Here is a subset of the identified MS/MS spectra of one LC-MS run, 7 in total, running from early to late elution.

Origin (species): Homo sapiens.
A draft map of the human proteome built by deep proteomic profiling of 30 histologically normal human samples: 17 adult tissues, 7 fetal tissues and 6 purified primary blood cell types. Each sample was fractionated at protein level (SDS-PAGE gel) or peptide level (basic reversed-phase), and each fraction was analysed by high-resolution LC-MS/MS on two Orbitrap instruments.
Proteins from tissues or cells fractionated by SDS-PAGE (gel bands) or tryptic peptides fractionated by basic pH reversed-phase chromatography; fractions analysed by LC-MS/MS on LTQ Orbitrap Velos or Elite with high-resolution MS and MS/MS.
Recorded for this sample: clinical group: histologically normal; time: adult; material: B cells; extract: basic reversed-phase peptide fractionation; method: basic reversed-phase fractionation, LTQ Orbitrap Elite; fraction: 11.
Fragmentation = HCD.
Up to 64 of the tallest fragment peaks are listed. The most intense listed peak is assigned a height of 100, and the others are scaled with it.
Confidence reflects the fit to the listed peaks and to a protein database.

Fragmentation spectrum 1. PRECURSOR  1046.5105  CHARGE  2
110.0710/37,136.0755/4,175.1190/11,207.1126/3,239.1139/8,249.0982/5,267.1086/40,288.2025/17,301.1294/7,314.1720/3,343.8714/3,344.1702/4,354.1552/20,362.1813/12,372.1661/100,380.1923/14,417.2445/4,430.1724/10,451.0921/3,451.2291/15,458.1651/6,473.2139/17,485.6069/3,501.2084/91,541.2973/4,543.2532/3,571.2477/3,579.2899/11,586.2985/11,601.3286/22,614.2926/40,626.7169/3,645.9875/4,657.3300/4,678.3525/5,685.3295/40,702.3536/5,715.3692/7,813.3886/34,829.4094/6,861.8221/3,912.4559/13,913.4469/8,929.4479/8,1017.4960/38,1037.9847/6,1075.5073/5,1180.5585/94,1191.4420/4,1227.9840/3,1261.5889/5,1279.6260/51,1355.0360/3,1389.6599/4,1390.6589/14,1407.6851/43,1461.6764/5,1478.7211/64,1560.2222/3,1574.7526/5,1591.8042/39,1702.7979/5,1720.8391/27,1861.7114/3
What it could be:
1. AYHELAQVYSTNNPSELR: 99%
Bond coverage: 14 of 17
Fragment annotation:
110.0710/37 (imm. H),136.0755/4 (imm. Y),175.1190/11 (y1),207.1126/3 (a2),239.1139/8 (internal HE-CO),249.0982/5 (internal HE-H2O),267.1086/40 (internal HE),288.2025/17 (y2),301.1294/7 (internal YH),314.1720/3 (internal ELA),343.8714/3 (n/a),344.1702/4 (a3),354.1552/20 (b3-H2O),362.1813/12 (internal HEL-H2O),372.1661/100 (b3),380.1923/14 (internal HEL),417.2445/4 (y3),430.1724/10 (internal YHE),451.0921/3 (n/a),451.2291/15 (internal HELA),458.1651/6 (n/a),473.2139/17 (a4),485.6069/3 (n/a),501.2084/91 (b4),541.2973/4 (n/a),543.2532/3 (internal YHEL),571.2477/3 (n/a),579.2899/11 (n/a),586.2985/11 (a5),601.3286/22 (y5),614.2926/40 (b5),626.7169/3 (n/a),645.9875/4 (n/a),657.3300/4 (a6),678.3525/5 (n/a),685.3295/40 (b6),702.3536/5 (n/a),715.3692/7 (y6),813.3886/34 (b7),829.4094/6 (y7),861.8221/3 (n/a),912.4559/13 (b8),913.4469/8 (n/a),929.4479/8 (y16²⁺),1017.4960/38 (y9),1037.9847/6 (precursor-NH3²⁺),1075.5073/5 (n/a),1180.5585/94 (y10),1191.4420/4 (n/a),1227.9840/3 (n/a),1261.5889/5 (n/a),1279.6260/51 (y11),1355.0360/3 (n/a),1389.6599/4 (n/a),1390.6589/14 (y12-NH3),1407.6851/43 (y12),1461.6764/5 (n/a),1478.7211/64 (y13),1560.2222/3 (n/a),1574.7526/5 (n/a),1591.8042/39 (y14),1702.7979/5 (n/a),1720.8391/27 (y15),1861.7114/3 (n/a)

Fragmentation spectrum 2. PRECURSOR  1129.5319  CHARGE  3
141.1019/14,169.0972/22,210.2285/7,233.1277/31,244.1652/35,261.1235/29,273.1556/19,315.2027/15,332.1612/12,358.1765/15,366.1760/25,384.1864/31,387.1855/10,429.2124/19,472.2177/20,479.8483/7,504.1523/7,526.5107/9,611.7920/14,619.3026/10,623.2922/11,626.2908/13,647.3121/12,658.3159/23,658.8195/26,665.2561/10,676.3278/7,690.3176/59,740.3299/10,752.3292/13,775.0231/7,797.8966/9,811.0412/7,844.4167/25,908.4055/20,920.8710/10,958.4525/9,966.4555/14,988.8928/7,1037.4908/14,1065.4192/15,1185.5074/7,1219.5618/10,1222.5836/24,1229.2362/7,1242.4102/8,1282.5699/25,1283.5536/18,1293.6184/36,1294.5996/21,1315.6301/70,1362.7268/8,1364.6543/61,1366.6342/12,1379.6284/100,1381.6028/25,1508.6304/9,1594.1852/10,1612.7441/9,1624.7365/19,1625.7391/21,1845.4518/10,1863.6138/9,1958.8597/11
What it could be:
1. GPPAYHETLAGGAAAPYPASQPPYNPAYM(+15.99)DAPK: 90%
Bond coverage: 14 of 32
Fragment annotation:
141.1019/14 (internal PA-CO),169.0972/22 (internal PA),210.2285/7 (n/a),233.1277/31 (internal PY-CO),244.1652/35 (y2),261.1235/29 (internal PY),273.1556/19 (n/a),315.2027/15 (y3),332.1612/12 (internal PAY),358.1765/15 (internal PYP),366.1760/25 (n/a),384.1864/31 (internal PASQ),387.1855/10 (n/a),429.2124/19 (internal PPAY),472.2177/20 (internal PPYN),479.8483/7 (n/a),504.1523/7 (n/a),526.5107/9 (n/a),611.7920/14 (b13²⁺),619.3026/10 (n/a),623.2922/11 (b6),626.2908/13 (n/a),647.3121/12 (b14²⁺),658.3159/23 (y12-CH4SO²⁺),658.8195/26 (y12-CH4SO²⁺ 13C),665.2561/10 (internal PAYM(+15.99)DA),676.3278/7 (y6-CH4SO),690.3176/59 (y12²⁺),740.3299/10 (y6),752.3292/13 (b7),775.0231/7 (n/a),797.8966/9 (n/a),811.0412/7 (n/a),844.4167/25 (y8-CH4SO),908.4055/20 (y8),920.8710/10 (n/a),958.4525/9 (n/a),966.4555/14 (b9),988.8928/7 (n/a),1037.4908/14 (b10),1065.4192/15 (n/a),1185.5074/7 (y10),1219.5618/10 (n/a),1222.5836/24 (b13),1229.2362/7 (n/a),1242.4102/8 (n/a),1282.5699/25 (y11),1283.5536/18 (n/a),1293.6184/36 (b14),1294.5996/21 (n/a),1315.6301/70 (b27-NH3²⁺),1362.7268/8 (n/a),1364.6543/61 (b15),1366.6342/12 (n/a),1379.6284/100 (y12),1381.6028/25 (n/a),1508.6304/9 (n/a),1594.1852/10 (n/a),1612.7441/9 (n/a),1624.7365/19 (n/a),1625.7391/21 (n/a),1845.4518/10 (n/a),1863.6138/9 (n/a),1958.8597/11 (n/a)

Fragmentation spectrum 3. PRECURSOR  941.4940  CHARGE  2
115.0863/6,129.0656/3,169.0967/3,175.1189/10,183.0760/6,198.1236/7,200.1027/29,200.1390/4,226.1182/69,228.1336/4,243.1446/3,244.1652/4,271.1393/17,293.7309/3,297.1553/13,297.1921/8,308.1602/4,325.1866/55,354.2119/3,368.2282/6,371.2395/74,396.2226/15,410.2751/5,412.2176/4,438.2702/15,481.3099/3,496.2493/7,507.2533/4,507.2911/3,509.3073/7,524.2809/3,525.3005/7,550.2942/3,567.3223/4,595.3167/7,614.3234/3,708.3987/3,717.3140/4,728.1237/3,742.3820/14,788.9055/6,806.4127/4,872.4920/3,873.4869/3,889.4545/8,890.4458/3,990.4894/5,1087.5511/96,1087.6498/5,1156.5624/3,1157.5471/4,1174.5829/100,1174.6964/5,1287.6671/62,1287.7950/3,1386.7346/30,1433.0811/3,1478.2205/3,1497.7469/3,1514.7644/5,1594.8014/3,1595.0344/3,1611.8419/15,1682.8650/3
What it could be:
1. AQAPQVLSPTFGAQDPVR: 99%
Bond coverage: 12 of 17
Fragment annotation:
115.0863/6 (n/a),129.0656/3 (internal GA),169.0967/3 (internal AP),175.1189/10 (y1),183.0760/6 (b2-NH3),198.1236/7 (internal PQ-CO),200.1027/29 (b2),200.1390/4 (internal QV-CO),226.1182/69 (internal PQ),228.1336/4 (internal QV),243.1446/3 (a3),244.1652/4 (n/a),271.1393/17 (b3),293.7309/3 (n/a),297.1553/13 (internal QAP),297.1921/8 (n/a),308.1602/4 (n/a),325.1866/55 (internal PQV),354.2119/3 (y3-NH3),368.2282/6 (n/a),371.2395/74 (y3),396.2226/15 (internal APQV),410.2751/5 (n/a),412.2176/4 (n/a),438.2702/15 (internal PQVL),481.3099/3 (n/a),496.2493/7 (b5),507.2533/4 (n/a),507.2911/3 (n/a),509.3073/7 (n/a),524.2809/3 (n/a),525.3005/7 (internal PQVLS),550.2942/3 (n/a),567.3223/4 (a6),595.3167/7 (b6),614.3234/3 (y5),708.3987/3 (b7),717.3140/4 (n/a),728.1237/3 (n/a),742.3820/14 (y7),788.9055/6 (n/a),806.4127/4 (n/a),872.4920/3 (n/a),873.4869/3 (n/a),889.4545/8 (y8),890.4458/3 (n/a),990.4894/5 (y9),1087.5511/96 (y10),1087.6498/5 (n/a),1156.5624/3 (y11-H2O),1157.5471/4 (y11-NH3),1174.5829/100 (y11),1174.6964/5 (n/a),1287.6671/62 (y12),1287.7950/3 (n/a),1386.7346/30 (y13),1433.0811/3 (n/a),1478.2205/3 (n/a),1497.7469/3 (n/a),1514.7644/5 (n/a),1594.8014/3 (n/a),1595.0344/3 (n/a),1611.8419/15 (y15),1682.8650/3 (n/a)

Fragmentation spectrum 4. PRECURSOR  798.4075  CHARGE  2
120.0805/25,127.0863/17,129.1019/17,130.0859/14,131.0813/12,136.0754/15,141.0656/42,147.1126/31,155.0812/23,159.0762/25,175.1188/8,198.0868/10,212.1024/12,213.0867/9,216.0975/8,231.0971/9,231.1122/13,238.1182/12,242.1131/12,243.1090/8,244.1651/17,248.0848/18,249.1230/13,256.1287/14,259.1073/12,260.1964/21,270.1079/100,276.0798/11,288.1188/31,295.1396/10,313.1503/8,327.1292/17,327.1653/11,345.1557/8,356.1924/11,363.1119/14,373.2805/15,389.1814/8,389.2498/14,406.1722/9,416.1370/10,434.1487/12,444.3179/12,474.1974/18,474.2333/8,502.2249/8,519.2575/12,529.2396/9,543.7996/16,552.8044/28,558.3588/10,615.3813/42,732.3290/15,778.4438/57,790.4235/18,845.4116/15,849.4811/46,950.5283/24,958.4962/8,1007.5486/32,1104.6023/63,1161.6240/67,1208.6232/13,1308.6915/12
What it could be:
1. GTEFGPGTAYGNALIK: 99%
Bond coverage: 14 of 15
Fragment annotation:
120.0805/25 (imm. F),127.0863/17 (internal GP-CO),129.1019/17 (y1-H2O),130.0859/14 (y1-NH3),131.0813/12 (a2),136.0754/15 (imm. Y),141.0656/42 (b2-H2O),147.1126/31 (y1),155.0812/23 (internal GP),159.0762/25 (b2),175.1188/8 (n/a),198.0868/10 (n/a),212.1024/12 (internal GPG),213.0867/9 (internal TE-H2O),216.0975/8 (n/a),231.0971/9 (internal TE),231.1122/13 (n/a),238.1182/12 (internal PGT-H2O),242.1131/12 (n/a),243.1090/8 (internal GNA),244.1651/17 (n/a),248.0848/18 (n/a),249.1230/13 (n/a),256.1287/14 (internal PGT),259.1073/12 (n/a),260.1964/21 (y2),270.1079/100 (b3-H2O),276.0798/11 (n/a),288.1188/31 (b3),295.1396/10 (n/a),313.1503/8 (internal GPGT),327.1292/17 (n/a),327.1653/11 (internal PGTA),345.1557/8 (n/a),356.1924/11 (internal GNAL),363.1119/14 (n/a),373.2805/15 (y3),389.1814/8 (n/a),389.2498/14 (n/a),406.1722/9 (internal AYGN),416.1370/10 (n/a),434.1487/12 (n/a),444.3179/12 (y4),474.1974/18 (b5-H2O),474.2333/8 (n/a),502.2249/8 (n/a),519.2575/12 (n/a),529.2396/9 (n/a),543.7996/16 (y11-H2O²⁺),552.8044/28 (y11²⁺),558.3588/10 (y5),615.3813/42 (y6),732.3290/15 (n/a),778.4438/57 (y7),790.4235/18 (n/a),845.4116/15 (n/a),849.4811/46 (y8),950.5283/24 (y9),958.4962/8 (n/a),1007.5486/32 (y10),1104.6023/63 (y11),1161.6240/67 (y12),1208.6232/13 (n/a),1308.6915/12 (y13)

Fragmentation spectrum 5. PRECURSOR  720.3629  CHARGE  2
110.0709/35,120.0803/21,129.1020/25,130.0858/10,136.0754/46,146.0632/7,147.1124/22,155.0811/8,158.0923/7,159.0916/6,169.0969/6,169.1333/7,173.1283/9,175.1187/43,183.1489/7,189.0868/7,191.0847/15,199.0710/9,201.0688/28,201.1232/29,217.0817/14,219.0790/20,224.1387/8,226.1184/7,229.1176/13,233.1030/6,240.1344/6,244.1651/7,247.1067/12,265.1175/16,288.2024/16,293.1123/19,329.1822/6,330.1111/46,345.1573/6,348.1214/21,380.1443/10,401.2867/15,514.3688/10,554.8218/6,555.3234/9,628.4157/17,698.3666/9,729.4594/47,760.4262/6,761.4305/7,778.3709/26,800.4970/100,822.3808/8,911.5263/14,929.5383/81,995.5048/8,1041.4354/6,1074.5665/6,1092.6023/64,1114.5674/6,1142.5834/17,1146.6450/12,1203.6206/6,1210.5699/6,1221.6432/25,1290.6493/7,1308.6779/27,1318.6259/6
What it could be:
1. MSEYEATNLLIR: 99%
Bond coverage: 11 of 11
Fragment annotation:
110.0709/35 (n/a),120.0803/21 (n/a),129.1020/25 (n/a),130.0858/10 (n/a),136.0754/46 (imm. Y),146.0632/7 (n/a),147.1124/22 (n/a),155.0811/8 (n/a),158.0923/7 (y1-NH3),159.0916/6 (n/a),169.0969/6 (n/a),169.1333/7 (n/a),173.1283/9 (n/a),175.1187/43 (y1),183.1489/7 (n/a),189.0868/7 (internal SE-CO),191.0847/15 (a2),199.0710/9 (internal SE-H2O),201.0688/28 (b2-H2O),201.1232/29 (n/a),217.0817/14 (internal SE),219.0790/20 (b2),224.1387/8 (n/a),226.1184/7 (n/a),229.1176/13 (n/a),233.1030/6 (n/a),240.1344/6 (n/a),244.1651/7 (n/a),247.1067/12 (n/a),265.1175/16 (internal EY-CO),288.2024/16 (y2),293.1123/19 (internal EY),329.1822/6 (internal TNL),330.1111/46 (b3-H2O),345.1573/6 (n/a),348.1214/21 (b3),380.1443/10 (internal SEY),401.2867/15 (y3),514.3688/10 (y4),554.8218/6 (n/a),555.3234/9 (n/a),628.4157/17 (y5),698.3666/9 (n/a),729.4594/47 (y6),760.4262/6 (n/a),761.4305/7 (n/a),778.3709/26 (n/a),800.4970/100 (y7),822.3808/8 (n/a),911.5263/14 (y8-H2O),929.5383/81 (y8),995.5048/8 (n/a),1041.4354/6 (n/a),1074.5665/6 (n/a),1092.6023/64 (y9),1114.5674/6 (n/a),1142.5834/17 (n/a),1146.6450/12 (n/a),1203.6206/6 (n/a),1210.5699/6 (n/a),1221.6432/25 (y10),1290.6493/7 (n/a),1308.6779/27 (y11),1318.6259/6 (n/a)

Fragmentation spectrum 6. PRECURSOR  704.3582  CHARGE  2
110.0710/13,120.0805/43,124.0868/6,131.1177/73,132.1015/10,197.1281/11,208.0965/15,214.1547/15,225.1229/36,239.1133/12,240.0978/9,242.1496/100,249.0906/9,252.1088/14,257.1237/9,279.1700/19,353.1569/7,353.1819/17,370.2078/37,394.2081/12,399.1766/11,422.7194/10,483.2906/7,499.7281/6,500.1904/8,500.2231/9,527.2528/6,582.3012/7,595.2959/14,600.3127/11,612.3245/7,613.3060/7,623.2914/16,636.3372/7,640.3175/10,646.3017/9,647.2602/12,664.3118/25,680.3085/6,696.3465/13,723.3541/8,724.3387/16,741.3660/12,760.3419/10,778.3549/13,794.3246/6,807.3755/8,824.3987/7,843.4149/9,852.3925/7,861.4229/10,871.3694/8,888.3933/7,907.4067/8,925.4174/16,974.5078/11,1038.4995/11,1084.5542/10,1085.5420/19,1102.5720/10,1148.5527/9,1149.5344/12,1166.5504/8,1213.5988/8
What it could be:
1. LQQLFNHTM(+15.99)FI: 99%
Bond coverage: 8 of 10
Fragment annotation:
110.0710/13 (imm. H),120.0805/43 (imm. F),124.0868/6 (n/a),131.1177/73 (n/a),132.1015/10 (y1),197.1281/11 (n/a),208.0965/15 (n/a),214.1547/15 (a2),225.1229/36 (b2-NH3),239.1133/12 (internal HT),240.0978/9 (n/a),242.1496/100 (b2),249.0906/9 (internal TM(+15.99)),252.1088/14 (internal NH),257.1237/9 (internal QQ),279.1700/19 (y2),353.1569/7 (internal NHT),353.1819/17 (b3-NH3),370.2078/37 (b3),394.2081/12 (n/a),399.1766/11 (internal FNH),422.7194/10 (n/a),483.2906/7 (b4),499.7281/6 (n/a),500.1904/8 (internal NHTM(+15.99)),500.2231/9 (internal FNHT),527.2528/6 (y4),582.3012/7 (n/a),595.2959/14 (n/a),600.3127/11 (y5-CH4SO),612.3245/7 (n/a),613.3060/7 (n/a),623.2914/16 (n/a),636.3372/7 (n/a),640.3175/10 (n/a),646.3017/9 (y5-H2O),647.2602/12 (n/a),664.3118/25 (y5),680.3085/6 (n/a),696.3465/13 (n/a),723.3541/8 (n/a),724.3387/16 (n/a),741.3660/12 (n/a),760.3419/10 (y6-H2O),778.3549/13 (y6),794.3246/6 (n/a),807.3755/8 (n/a),824.3987/7 (n/a),843.4149/9 (n/a),852.3925/7 (n/a),861.4229/10 (y7-CH4SO),871.3694/8 (n/a),888.3933/7 (n/a),907.4067/8 (y7-H2O),925.4174/16 (y7),974.5078/11 (y8-CH4SO),1038.4995/11 (y8),1084.5542/10 (n/a),1085.5420/19 (n/a),1102.5720/10 (y9-CH4SO),1148.5527/9 (y9-H2O),1149.5344/12 (y9-NH3),1166.5504/8 (n/a),1213.5988/8 (n/a)

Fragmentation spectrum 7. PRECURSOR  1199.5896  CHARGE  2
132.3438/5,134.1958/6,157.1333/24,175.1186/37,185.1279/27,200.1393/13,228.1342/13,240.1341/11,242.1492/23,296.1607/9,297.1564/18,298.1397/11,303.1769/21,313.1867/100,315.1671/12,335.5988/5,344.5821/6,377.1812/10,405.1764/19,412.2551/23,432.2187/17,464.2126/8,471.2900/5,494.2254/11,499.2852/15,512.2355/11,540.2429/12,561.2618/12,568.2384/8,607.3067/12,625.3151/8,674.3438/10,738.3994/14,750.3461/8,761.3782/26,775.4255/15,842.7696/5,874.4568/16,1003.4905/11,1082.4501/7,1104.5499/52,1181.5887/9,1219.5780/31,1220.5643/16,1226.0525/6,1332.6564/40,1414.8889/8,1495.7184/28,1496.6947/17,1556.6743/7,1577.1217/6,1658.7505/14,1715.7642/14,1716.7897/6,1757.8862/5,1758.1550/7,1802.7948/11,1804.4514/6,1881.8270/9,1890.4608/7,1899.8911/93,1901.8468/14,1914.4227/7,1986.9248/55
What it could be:
1. ALQVSPSGYYLDTELSLEEQR: 99%
Bond coverage: 15 of 20
Fragment annotation:
132.3438/5 (n/a),134.1958/6 (n/a),157.1333/24 (a2),175.1186/37 (y1),185.1279/27 (b2),200.1393/13 (internal QV-CO),228.1342/13 (internal QV),240.1341/11 (n/a),242.1492/23 (internal LQ),296.1607/9 (b3-NH3),297.1564/18 (internal QVS-H2O),298.1397/11 (n/a),303.1769/21 (y2),313.1867/100 (b3),315.1671/12 (internal QVS),335.5988/5 (n/a),344.5821/6 (n/a),377.1812/10 (n/a),405.1764/19 (internal PSGY),412.2551/23 (b4),432.2187/17 (y3),464.2126/8 (n/a),471.2900/5 (a5),494.2254/11 (n/a),499.2852/15 (b5),512.2355/11 (n/a),540.2429/12 (n/a),561.2618/12 (y4),568.2384/8 (internal PSGYY),607.3067/12 (n/a),625.3151/8 (n/a),674.3438/10 (y5),738.3994/14 (n/a),750.3461/8 (n/a),761.3782/26 (y6),775.4255/15 (n/a),842.7696/5 (n/a),874.4568/16 (y7),1003.4905/11 (n/a),1082.4501/7 (n/a),1104.5499/52 (y9),1181.5887/9 (n/a),1219.5780/31 (y10),1220.5643/16 (n/a),1226.0525/6 (n/a),1332.6564/40 (y11),1414.8889/8 (n/a),1495.7184/28 (y12),1496.6947/17 (n/a),1556.6743/7 (n/a),1577.1217/6 (n/a),1658.7505/14 (n/a),1715.7642/14 (n/a),1716.7897/6 (n/a),1757.8862/5 (n/a),1758.1550/7 (n/a),1802.7948/11 (n/a),1804.4514/6 (n/a),1881.8270/9 (n/a),1890.4608/7 (n/a),1899.8911/93 (y16),1901.8468/14 (n/a),1914.4227/7 (n/a),1986.9248/55 (y17)